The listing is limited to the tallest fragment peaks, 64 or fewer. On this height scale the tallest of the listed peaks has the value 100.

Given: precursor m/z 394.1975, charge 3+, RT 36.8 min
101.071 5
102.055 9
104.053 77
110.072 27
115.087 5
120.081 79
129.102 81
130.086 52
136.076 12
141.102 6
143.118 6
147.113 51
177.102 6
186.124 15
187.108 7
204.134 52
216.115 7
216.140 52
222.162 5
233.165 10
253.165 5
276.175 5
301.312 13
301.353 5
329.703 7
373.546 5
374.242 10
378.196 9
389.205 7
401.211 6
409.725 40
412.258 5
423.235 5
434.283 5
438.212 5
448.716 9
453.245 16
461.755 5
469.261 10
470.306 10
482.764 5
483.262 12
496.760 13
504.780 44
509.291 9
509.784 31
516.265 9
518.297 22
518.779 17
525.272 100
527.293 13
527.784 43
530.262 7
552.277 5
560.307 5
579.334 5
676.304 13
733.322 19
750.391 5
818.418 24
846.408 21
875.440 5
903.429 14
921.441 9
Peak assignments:
imm. E 102.055
imm. M 104.053
imm. F 120.081
y1-H2O 129.102
y1-NH3 130.086
y1 147.113
y2-H2O 186.124
y2-NH3 187.108
y2 204.134
y4 374.242
y9²⁺ 496.760
y10-H2O²⁺ 516.265
y10²⁺ 525.272
y6 560.307
Suggested sequence: MGFREGEGLGK
Reliability: 0.99
Mods: none | Elemental formula: C50H81N15O16S | Monoisotopic mass: 1179.5706 Da | Precursor error: +0.0 ppm | Explained intensity: 47% | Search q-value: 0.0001

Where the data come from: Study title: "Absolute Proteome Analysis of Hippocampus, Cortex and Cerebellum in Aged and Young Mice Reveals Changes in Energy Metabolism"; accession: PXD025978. The sample comes from Mus musculus. Proteins were cut into peptides with trypsin. Which instrument and fragmentation? Q Exactive HF and HCD.